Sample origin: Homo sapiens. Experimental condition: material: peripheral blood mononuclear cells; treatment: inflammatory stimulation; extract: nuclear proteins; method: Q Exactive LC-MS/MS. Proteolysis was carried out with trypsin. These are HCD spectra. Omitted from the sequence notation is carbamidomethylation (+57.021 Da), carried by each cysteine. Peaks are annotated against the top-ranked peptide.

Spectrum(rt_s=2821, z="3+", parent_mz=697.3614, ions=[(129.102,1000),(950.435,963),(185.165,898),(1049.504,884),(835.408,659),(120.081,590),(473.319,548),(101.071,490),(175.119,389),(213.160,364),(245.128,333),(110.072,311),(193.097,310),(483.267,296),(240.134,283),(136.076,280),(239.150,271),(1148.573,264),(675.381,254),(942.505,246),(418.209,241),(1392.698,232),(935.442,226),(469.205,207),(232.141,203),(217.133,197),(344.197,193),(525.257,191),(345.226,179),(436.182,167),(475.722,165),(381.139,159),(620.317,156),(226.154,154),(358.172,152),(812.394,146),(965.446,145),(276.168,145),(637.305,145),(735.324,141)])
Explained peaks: 175.12 is y1 | 232.14 is y2 | 345.23 is y3 | 473.32 is y4 | 675.38 is y6 | 835.41 is y7 | 418.21 is y7²⁺ | 950.44 is y8 | 475.72 is y8²⁺ | 1049.50 is y9 | 525.26 is y9²⁺ | 1148.57 is y10 | 1392.70 is y12 | 213.16 is b2 | 942.51 is b8 | 226.15 is b4-H2O²⁺ | 185.17 is a2 | 217.13 is internal-PF-CO | 245.13 is internal-PF | 344.20 is internal-PFV | 358.17 is internal-KND | 101.07 is Imm-Q | 120.08 is Imm-F
Likeliest peptide: IVQKNDPFVVDCSDKLGR
How sure: 99%
Alternative assignments: none
PTMs: only the fixed ones | Taxon: Homo sapiens | Neutral mass: 2089.062 Da | Order not shown by the fragments: I1-V2, Q3-D6, P7-F8, S13-D14